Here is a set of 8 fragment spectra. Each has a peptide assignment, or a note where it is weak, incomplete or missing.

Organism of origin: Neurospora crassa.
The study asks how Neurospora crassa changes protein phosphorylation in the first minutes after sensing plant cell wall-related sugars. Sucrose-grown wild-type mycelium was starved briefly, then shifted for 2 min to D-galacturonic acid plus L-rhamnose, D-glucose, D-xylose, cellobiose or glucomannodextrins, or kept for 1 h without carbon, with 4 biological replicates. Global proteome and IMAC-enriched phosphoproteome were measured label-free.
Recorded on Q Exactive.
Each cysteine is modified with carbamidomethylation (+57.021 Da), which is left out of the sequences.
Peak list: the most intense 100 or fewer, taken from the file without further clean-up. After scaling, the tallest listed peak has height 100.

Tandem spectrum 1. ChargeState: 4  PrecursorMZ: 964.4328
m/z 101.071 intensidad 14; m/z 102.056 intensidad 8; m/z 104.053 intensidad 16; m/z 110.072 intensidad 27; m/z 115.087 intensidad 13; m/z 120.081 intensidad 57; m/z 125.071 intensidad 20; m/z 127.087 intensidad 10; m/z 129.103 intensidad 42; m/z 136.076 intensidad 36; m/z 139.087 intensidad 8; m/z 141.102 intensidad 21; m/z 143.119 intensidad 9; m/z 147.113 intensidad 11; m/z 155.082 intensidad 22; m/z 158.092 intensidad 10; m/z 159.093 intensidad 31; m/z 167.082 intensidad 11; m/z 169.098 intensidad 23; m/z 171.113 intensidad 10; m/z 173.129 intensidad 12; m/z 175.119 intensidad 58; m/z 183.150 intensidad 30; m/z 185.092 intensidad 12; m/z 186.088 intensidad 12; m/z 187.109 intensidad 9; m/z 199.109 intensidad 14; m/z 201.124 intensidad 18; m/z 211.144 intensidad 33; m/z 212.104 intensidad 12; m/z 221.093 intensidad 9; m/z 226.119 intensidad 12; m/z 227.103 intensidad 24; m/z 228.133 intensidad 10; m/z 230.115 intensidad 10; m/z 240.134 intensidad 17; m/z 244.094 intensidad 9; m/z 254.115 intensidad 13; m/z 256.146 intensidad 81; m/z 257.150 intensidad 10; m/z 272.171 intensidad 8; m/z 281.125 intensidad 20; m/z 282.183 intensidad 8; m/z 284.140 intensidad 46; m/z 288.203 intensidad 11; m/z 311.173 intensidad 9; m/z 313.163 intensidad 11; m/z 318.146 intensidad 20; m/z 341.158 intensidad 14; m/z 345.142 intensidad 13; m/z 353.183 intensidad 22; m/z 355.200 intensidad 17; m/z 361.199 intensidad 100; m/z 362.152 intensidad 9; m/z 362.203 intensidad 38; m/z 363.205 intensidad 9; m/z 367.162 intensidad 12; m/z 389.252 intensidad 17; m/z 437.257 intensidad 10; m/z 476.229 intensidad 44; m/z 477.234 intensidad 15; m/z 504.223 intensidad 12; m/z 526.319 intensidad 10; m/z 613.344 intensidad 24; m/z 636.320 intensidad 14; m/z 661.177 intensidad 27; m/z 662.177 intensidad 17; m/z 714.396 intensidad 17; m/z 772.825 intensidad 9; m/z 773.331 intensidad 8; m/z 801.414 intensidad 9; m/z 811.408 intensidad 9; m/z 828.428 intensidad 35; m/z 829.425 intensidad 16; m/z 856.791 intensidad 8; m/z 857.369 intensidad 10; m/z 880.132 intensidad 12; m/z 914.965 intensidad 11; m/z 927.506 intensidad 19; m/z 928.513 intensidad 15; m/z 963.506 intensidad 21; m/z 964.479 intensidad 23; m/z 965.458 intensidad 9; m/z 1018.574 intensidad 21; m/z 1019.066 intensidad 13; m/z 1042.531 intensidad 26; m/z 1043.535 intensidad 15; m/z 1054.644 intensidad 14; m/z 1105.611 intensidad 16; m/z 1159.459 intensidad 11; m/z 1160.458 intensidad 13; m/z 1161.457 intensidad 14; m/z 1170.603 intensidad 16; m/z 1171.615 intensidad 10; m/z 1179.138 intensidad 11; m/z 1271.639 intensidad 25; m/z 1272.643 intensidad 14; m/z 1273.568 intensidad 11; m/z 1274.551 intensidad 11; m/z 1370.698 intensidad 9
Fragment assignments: no ion series assigned
Proposed peptide: no reliable match

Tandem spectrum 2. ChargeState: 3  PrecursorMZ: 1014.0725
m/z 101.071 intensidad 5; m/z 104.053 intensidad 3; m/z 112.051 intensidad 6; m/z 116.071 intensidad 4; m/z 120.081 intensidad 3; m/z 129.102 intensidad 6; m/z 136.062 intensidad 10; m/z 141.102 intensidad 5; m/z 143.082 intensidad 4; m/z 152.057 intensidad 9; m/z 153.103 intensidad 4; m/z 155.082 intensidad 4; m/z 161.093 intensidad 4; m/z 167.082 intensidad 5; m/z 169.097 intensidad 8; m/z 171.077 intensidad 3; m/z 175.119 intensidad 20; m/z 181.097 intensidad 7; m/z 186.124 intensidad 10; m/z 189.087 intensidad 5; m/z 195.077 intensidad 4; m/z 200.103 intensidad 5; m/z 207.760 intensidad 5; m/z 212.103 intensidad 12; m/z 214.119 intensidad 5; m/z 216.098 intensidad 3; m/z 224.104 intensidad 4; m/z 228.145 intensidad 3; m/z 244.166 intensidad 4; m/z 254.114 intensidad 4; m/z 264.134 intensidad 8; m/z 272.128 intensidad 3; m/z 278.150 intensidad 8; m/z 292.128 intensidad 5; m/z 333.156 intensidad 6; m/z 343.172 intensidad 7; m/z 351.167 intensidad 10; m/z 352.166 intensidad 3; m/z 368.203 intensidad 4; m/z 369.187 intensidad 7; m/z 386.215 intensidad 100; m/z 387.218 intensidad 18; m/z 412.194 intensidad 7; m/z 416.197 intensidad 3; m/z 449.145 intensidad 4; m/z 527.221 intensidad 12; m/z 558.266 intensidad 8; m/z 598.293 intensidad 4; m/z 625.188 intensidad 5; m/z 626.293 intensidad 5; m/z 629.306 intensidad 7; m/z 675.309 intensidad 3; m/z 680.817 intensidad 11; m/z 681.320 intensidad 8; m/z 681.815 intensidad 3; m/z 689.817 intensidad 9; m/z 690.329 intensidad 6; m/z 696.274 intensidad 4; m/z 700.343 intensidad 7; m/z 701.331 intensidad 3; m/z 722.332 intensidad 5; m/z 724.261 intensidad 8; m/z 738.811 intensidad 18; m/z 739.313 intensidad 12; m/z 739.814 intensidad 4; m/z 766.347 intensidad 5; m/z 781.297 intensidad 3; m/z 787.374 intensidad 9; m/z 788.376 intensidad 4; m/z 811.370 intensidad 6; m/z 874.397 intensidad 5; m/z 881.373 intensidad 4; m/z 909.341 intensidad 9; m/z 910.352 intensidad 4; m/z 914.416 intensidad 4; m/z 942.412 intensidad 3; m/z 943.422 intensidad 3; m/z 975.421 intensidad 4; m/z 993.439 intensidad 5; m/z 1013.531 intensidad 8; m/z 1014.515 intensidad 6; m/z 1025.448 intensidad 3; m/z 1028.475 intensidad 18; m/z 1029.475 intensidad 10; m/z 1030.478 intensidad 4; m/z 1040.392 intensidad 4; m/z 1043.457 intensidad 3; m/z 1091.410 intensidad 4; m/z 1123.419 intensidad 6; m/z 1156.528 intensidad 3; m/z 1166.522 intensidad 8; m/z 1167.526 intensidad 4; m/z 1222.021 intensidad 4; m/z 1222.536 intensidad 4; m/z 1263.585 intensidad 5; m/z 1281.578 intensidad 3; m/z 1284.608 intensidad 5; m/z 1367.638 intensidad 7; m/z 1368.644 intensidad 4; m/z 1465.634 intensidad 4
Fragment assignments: no ion series assigned
Proposed peptide: none found

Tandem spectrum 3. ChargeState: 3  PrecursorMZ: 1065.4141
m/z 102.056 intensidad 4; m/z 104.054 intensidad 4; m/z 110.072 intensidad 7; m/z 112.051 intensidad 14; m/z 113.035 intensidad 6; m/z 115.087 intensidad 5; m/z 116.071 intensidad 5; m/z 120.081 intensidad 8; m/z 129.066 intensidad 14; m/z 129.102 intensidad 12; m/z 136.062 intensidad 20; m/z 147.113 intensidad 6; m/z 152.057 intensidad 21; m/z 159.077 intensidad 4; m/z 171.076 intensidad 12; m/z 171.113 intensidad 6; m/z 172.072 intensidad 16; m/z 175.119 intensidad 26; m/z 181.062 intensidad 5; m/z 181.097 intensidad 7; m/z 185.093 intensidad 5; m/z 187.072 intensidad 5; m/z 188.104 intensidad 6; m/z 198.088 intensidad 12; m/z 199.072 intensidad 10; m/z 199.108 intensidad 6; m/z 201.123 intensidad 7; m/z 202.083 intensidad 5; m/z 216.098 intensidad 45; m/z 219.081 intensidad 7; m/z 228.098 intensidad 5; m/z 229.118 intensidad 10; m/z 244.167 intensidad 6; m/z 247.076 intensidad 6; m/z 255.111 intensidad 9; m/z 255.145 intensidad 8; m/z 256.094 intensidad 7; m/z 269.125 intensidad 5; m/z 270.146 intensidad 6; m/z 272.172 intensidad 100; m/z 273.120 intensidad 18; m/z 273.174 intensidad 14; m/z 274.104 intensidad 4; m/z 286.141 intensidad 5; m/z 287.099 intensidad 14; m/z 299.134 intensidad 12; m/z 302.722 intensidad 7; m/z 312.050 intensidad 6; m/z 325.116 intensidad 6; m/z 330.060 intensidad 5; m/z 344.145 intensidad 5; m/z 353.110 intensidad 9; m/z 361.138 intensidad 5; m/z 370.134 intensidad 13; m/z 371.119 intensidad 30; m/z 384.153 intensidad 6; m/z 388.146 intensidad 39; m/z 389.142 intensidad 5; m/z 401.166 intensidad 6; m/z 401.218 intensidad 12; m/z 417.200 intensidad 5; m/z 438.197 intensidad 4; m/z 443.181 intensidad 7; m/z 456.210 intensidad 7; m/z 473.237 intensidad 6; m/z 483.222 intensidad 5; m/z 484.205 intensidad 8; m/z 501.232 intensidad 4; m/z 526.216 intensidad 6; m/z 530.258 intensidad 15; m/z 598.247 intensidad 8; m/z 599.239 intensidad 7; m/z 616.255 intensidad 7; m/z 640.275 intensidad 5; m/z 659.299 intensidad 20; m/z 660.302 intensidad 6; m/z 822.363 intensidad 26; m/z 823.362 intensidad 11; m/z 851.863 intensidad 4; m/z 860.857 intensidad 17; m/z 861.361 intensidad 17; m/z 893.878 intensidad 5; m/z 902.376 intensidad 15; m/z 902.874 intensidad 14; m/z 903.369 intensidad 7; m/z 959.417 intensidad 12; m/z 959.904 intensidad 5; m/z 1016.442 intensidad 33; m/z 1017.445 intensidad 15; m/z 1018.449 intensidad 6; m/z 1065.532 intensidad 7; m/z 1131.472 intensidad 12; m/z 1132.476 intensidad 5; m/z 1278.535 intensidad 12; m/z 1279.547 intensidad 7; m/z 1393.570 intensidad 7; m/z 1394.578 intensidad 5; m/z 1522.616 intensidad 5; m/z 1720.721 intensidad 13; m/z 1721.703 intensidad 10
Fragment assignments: no ion series assigned
Proposed peptide: unassigned

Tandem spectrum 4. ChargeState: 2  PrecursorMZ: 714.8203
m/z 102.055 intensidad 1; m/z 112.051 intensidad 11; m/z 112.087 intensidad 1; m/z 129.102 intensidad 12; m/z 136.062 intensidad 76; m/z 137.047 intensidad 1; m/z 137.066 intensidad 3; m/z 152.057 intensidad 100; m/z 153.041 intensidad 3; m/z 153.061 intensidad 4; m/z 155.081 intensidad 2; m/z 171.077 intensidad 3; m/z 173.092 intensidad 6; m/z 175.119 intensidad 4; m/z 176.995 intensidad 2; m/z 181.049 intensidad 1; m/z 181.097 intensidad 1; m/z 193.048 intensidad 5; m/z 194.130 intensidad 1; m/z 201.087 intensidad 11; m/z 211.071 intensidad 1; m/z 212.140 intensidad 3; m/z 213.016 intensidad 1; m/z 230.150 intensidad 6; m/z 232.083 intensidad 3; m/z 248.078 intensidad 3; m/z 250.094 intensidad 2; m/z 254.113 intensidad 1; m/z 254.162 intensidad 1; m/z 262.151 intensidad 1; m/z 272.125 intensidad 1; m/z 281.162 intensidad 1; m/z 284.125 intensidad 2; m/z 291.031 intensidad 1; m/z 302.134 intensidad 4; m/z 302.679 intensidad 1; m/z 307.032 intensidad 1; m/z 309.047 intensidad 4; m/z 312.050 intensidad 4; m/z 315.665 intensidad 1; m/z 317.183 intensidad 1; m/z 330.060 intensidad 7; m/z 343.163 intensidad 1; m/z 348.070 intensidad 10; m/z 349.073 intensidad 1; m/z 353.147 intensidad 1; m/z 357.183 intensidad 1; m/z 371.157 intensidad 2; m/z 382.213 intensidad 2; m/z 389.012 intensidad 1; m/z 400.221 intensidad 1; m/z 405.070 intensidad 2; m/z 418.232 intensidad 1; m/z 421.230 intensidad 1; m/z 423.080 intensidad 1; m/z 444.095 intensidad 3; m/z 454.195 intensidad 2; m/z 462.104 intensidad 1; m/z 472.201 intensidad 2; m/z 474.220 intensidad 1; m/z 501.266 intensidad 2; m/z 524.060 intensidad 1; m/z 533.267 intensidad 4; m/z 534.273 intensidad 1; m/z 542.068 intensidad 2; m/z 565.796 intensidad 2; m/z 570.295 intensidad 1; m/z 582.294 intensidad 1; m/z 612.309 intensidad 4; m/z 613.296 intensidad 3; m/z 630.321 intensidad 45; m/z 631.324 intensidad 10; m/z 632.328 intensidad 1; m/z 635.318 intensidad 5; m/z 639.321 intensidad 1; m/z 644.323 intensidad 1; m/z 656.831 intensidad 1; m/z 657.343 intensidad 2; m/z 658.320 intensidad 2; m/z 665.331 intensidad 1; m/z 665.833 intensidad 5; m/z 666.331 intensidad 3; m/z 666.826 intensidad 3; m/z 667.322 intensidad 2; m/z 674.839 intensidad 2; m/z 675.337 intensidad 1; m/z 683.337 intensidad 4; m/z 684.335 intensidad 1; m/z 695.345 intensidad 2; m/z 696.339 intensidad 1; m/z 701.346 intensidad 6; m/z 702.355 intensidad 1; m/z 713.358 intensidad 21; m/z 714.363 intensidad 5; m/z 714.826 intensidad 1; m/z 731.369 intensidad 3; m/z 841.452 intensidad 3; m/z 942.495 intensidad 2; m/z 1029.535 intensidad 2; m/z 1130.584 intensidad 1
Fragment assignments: 175.119 (y1+ +R); 262.151 (y2+ +S); 533.267 (y5+ +PSS); 630.321 (y6+ +P); 315.665 (y6++); 201.087 (b2+ +AE); 302.134 (b3+ +T); 612.309 (y6-H2O+); 613.296 (y6-NH3+); 357.183 (y7-H3PO4++); 841.452 (y8-H3PO4+); 421.230 (y8-H3PO4++); 942.495 (y9-H3PO4+); 1029.535 (y10-H3PO4+); 1130.584 (y11-H3PO4+); 565.796 (y11-H3PO4++); 284.125 (b3-H2O+); 371.157 (b4-H2O+); 472.201 (b5-H2O+); 701.346 (b7-H3PO4+); 173.092 (a2+); 665.833 (prec-H3PO4++); 714.826 (prec++); 254.113 (internal-PSS-H2O); 272.125 (internal-PSS); 317.183 (internal-STK); 418.232 (internal-TSTK); 102.055 (imm. E); 112.087 (imm. R-NH3); 534.273 (y5+ isotope); 631.324 (y6+ isotope); 632.328 (y6+ 2nd isotope); 666.331 (prec-H3PO4++ isotope); 666.826 (prec-H3PO4++ 2nd isotope); 667.322 (prec-H3PO4++ 3rd isotope); 702.355 (b7-H3PO4+ isotope)
Proposed peptide: AETSTKT[Phospho]PPSSSR
Certainty: 0.90
Could also be: AETST[Phospho]KTPPSSSR, 0.05
Same sequence; the site is what is uncertain.

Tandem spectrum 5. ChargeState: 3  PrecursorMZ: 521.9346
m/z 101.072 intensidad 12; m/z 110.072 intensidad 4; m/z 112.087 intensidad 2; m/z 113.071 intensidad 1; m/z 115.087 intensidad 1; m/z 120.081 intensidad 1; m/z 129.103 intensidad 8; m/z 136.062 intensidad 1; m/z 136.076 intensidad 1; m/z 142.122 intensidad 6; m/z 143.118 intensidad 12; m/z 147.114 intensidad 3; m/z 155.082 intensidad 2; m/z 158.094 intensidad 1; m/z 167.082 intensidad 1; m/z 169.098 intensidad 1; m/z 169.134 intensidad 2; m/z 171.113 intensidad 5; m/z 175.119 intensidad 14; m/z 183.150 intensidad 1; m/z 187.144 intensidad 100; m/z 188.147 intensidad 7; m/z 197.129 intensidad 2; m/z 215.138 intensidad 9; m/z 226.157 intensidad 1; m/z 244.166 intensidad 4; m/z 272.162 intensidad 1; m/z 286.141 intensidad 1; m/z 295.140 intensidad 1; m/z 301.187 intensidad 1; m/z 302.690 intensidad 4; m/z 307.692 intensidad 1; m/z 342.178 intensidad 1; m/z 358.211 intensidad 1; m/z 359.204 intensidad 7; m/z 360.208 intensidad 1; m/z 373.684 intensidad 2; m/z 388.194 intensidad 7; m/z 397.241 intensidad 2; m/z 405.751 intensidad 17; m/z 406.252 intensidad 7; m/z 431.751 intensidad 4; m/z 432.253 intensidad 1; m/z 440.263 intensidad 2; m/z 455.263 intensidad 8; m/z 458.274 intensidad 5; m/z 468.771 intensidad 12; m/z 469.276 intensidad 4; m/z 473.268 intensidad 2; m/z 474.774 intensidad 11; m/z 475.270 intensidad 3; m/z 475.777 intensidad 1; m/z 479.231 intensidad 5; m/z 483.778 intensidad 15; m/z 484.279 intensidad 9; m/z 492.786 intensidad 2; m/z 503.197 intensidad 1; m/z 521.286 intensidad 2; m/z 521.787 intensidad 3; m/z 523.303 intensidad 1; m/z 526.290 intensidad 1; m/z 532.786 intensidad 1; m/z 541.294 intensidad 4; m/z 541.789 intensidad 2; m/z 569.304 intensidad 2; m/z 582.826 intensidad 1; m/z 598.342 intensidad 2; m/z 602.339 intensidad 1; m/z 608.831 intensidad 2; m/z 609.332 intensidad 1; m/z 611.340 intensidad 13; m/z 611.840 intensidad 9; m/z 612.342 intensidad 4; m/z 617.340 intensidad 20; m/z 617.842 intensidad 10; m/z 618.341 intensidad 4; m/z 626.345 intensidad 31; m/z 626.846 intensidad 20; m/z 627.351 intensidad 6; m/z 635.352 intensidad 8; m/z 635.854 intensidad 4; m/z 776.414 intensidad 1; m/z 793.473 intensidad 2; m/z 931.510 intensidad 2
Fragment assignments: no ion series assigned
Proposed peptide: unassigned

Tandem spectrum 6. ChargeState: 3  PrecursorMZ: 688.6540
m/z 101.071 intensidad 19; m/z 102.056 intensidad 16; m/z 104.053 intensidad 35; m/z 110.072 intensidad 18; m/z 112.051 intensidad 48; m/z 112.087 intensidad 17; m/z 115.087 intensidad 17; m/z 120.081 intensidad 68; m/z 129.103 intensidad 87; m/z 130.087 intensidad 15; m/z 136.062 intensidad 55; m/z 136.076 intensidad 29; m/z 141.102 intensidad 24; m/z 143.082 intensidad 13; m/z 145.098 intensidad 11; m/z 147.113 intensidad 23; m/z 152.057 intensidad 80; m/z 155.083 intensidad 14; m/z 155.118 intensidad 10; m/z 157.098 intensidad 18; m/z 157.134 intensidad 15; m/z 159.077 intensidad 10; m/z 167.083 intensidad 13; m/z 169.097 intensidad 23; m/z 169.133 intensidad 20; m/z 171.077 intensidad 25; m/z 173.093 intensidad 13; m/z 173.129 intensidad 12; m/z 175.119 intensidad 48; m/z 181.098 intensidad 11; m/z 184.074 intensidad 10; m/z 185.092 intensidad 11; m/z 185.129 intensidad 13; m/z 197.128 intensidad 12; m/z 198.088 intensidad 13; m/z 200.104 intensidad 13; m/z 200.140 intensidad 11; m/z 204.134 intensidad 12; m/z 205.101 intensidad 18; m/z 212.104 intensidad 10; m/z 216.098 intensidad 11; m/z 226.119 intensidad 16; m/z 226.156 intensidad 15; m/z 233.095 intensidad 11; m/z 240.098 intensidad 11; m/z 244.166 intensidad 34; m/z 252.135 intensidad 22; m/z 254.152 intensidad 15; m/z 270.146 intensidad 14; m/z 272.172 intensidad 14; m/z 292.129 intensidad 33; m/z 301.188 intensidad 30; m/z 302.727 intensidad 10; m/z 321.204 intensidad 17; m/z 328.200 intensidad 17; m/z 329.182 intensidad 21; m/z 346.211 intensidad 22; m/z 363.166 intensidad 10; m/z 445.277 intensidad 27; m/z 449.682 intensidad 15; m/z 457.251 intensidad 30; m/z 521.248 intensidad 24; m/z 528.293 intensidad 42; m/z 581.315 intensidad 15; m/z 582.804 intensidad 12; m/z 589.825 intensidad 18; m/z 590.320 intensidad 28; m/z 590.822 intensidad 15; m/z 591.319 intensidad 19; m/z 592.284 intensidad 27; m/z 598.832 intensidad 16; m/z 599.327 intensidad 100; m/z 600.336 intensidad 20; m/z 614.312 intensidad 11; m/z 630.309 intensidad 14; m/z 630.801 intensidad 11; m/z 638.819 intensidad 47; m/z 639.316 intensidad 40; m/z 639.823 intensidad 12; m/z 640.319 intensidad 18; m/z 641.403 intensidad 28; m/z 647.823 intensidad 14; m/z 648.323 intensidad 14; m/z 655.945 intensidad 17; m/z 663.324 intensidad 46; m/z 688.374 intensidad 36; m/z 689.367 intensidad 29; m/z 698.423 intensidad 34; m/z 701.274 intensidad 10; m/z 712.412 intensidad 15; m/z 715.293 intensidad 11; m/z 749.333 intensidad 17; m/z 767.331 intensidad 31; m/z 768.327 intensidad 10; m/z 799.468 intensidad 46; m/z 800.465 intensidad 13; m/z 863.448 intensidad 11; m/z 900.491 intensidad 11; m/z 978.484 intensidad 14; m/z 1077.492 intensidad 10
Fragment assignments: 147.113 (y1+ +K); 346.211 (y3+ +QA); 445.277 (y4+ +V); 641.403 (y6+ +PV); 321.204 (y6++); 698.423 (y7+ +G); 799.468 (y8+ +T); 129.103 (y1-H2O+); 130.087 (y1-NH3+); 200.140 (y2-H2O+); 328.200 (y3-H2O+); 329.182 (y3-NH3+); 457.251 (y9-NH3++); 767.331 (b7-H3PO4+); 101.071 (imm. Q); 104.053 (imm. M); 768.327 (b7-H3PO4+ isotope); 800.465 (y8+ isotope)
Proposed peptide: KTSTS[Phospho]S[Phospho]LPATMTGPVVQAK
Certainty: 0.30
Could also be: KTS[Phospho]TSS[Phospho]LPATMTGPVVQAK, 0.25; KTST[Phospho]SS[Phospho]LPATMTGPVVQAK, 0.15; KT[Phospho]STSS[Phospho]LPATMTGPVVQAK, 0.10
Same sequence; the site is what is uncertain.

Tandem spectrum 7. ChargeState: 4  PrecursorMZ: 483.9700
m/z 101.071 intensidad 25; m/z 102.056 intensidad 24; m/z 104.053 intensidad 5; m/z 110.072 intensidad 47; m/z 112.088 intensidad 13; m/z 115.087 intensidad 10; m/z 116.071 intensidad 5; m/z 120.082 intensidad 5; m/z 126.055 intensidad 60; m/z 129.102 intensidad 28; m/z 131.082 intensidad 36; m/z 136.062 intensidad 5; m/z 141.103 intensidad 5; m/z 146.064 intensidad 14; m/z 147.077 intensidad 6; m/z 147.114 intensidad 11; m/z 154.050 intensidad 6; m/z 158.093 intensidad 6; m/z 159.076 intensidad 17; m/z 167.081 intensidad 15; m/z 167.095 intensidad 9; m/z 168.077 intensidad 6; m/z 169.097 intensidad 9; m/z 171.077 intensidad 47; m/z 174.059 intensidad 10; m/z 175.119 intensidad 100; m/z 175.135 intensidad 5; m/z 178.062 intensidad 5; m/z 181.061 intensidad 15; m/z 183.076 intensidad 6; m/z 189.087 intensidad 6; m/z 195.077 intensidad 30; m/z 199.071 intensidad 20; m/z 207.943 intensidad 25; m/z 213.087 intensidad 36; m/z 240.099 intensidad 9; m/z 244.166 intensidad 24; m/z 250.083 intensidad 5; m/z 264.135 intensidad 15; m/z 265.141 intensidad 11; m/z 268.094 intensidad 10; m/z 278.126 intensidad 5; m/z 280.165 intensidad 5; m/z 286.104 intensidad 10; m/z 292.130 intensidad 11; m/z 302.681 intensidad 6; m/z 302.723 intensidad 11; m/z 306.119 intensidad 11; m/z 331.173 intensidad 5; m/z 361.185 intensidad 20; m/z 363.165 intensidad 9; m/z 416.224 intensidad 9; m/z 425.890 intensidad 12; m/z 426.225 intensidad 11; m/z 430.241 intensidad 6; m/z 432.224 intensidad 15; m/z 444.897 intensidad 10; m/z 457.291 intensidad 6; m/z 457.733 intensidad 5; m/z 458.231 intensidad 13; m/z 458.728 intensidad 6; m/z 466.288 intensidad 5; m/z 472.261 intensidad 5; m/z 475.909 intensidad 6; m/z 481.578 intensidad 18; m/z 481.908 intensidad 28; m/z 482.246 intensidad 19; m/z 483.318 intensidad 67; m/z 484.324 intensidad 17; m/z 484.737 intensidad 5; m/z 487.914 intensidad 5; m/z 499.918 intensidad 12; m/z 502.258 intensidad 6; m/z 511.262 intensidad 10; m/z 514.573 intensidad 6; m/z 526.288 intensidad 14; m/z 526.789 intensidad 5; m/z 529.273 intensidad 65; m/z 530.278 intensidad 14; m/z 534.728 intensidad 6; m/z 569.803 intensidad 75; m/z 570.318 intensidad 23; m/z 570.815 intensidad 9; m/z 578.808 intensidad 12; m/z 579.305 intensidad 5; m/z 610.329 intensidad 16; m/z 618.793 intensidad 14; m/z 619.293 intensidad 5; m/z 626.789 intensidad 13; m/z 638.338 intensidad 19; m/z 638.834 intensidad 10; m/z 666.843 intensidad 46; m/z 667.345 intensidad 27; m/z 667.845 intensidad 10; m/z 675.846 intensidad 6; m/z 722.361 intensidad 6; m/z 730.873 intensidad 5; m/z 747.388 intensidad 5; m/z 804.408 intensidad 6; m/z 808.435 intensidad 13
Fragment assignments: 175.119 (y1+ +R); 361.185 (y3+ +AD); 432.224 (y4+ +A); 529.273 (y5+ +P); 618.793 (y11++); 158.093 (y1-NH3+); 511.262 (y5-H2O+); 808.435 (y8-H3PO4+); 526.288 (y10-H3PO4++); 569.803 (y11-H3PO4++); 638.338 (y12-H3PO4++); 666.843 (y13-H3PO4++); 730.873 (y14-H3PO4++); 199.071 (b2-H2O+); 286.104 (b3-H2O+); 102.056 (a1+); 189.087 (a2+); 331.173 (internal-SSR); 101.071 (imm. Q); 110.072 (imm. H); 112.088 (imm. R-NH3); 526.789 (y10-H3PO4++ isotope); 530.278 (y5+ isotope); 619.293 (y11++ isotope); 638.834 (y12-H3PO4++ isotope); 667.345 (y13-H3PO4++ isotope); 667.845 (y13-H3PO4++ 2nd isotope)
Proposed peptide: ESSAQGHSSRPIS[Phospho]PAADR
Certainty: 0.98

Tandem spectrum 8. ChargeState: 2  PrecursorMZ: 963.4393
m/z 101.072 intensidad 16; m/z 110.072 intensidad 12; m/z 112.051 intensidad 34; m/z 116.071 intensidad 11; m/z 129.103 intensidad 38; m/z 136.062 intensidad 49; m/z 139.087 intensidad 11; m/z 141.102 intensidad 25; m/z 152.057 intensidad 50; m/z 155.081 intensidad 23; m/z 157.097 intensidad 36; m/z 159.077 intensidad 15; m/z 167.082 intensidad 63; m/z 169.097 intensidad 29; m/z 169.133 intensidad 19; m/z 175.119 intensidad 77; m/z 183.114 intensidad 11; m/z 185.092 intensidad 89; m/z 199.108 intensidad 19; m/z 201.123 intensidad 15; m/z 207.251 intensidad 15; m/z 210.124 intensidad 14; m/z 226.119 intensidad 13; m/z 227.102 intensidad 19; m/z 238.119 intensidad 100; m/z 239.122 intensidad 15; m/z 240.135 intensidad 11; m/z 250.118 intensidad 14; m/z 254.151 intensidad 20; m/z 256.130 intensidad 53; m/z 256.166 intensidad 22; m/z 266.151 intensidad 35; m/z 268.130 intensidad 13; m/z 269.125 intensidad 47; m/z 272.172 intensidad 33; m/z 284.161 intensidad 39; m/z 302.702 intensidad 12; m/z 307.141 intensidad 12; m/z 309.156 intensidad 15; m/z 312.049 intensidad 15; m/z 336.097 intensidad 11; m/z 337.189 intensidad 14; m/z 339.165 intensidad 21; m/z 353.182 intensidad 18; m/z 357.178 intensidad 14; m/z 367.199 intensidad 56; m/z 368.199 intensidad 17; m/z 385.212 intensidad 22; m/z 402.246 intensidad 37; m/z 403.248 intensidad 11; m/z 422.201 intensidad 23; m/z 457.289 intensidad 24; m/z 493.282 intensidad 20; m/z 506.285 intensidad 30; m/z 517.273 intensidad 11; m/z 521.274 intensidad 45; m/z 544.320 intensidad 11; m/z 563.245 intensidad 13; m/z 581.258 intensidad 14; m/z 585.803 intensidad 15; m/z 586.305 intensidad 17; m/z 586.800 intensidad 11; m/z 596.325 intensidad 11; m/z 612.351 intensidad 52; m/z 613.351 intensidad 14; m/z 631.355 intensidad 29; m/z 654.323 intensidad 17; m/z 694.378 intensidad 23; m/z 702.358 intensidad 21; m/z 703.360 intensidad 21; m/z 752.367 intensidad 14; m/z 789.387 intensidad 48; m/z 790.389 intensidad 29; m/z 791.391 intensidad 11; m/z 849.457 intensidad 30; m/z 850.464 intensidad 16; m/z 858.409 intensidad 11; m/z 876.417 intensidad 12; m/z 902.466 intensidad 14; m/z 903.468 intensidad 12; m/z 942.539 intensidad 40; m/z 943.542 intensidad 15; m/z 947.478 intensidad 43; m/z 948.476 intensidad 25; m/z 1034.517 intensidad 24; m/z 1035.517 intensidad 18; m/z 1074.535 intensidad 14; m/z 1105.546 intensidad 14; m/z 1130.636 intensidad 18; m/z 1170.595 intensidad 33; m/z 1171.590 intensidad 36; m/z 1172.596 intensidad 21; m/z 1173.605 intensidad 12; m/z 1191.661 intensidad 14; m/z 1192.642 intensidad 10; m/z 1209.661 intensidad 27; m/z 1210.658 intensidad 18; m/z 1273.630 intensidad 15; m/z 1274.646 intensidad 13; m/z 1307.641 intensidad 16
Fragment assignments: 175.119 (y1+ +R); 457.289 (y4+ +PGK); 544.320 (y5+ +S); 631.355 (y6+ +S); 942.539 (y9+ +PTL); 1307.641 (y12+ +PTS[Phospho]); 654.323 (y12++); 185.092 (b2+ +SP); 256.130 (b3+ +A); 353.182 (b4+ +P); 506.285 (y10-H3PO4++); 1209.661 (y12-H3PO4+); 167.082 (b2-H2O+); 238.119 (b3-H2O+); 422.201 (b5-H3PO4+); 521.274 (b6-H3PO4+); 157.097 (a2+); 266.151 (internal-PAP); 336.097 (internal-APS[Phospho]); 385.212 (internal-LSSP); 239.122 (b3-H2O+ isotope); 943.542 (y9+ isotope); 1210.658 (y12-H3PO4+ isotope)
Proposed peptide: SPAPS[Phospho]VPTS[Phospho]PTLSSPGKR
Certainty: 0.90
Could also be: S[Phospho]PAPSVPTS[Phospho]PTLSSPGKR, 0.05
Same sequence; the site is what is uncertain.